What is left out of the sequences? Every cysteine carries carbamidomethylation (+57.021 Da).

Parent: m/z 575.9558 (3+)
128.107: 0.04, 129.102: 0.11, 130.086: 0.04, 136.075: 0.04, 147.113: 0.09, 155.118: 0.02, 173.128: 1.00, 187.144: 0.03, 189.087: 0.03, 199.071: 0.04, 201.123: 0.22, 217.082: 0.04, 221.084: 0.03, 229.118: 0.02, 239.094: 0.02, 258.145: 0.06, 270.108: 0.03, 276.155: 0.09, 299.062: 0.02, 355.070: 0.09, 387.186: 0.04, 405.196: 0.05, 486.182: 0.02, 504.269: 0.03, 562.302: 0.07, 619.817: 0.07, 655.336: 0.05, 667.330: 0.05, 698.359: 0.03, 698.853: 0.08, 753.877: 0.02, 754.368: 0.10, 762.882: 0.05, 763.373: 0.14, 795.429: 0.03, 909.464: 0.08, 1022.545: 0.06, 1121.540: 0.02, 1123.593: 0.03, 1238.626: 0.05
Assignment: TVESAN[Deamidated]TINKYVEEK (99%)
Mods: deamidation on N6; Elemental formula: C74H120N18O29; Error: -0.7 ppm; Bonds covered: 13 of 14; Protein match: Thyroxine-binding globulin (LOC127375470, A0A8P4KNY5); Organism: Dicentrarchus labrax; Stretches of unproven order: T1-V2
Fragment ions: y1 = 147.113; y2 = 276.155; y3 = 405.196; y4 = 504.269; y5 = 667.330; y6 = 795.429; y7 = 909.464; y8 = 1022.545; y9 = 1123.593; y9^2 = 562.302; y10 = 1238.626; y10^2 = 619.817; y11^2 = 655.336; y12^2 = 698.853; y13^2 = 763.373; b2 = 201.123; y1-H2O = 129.102; y1-NH3 = 130.086; y2-H2O = 258.145; y3-H2O = 387.186; y13-H2O^2 = 754.368; a2 = 173.128; int ES-CO = 189.087; int ES-H2O = 199.071; int ES = 217.082; int VE = 229.118; Imm-Y = 136.075

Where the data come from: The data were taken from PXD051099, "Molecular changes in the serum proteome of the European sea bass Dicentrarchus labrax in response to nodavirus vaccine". The sample was obtained from Dicentrarchus labrax. Sample conditions: material: blood serum. Protease for the digest: trypsin. The data come from Orbitrap Exploris 480.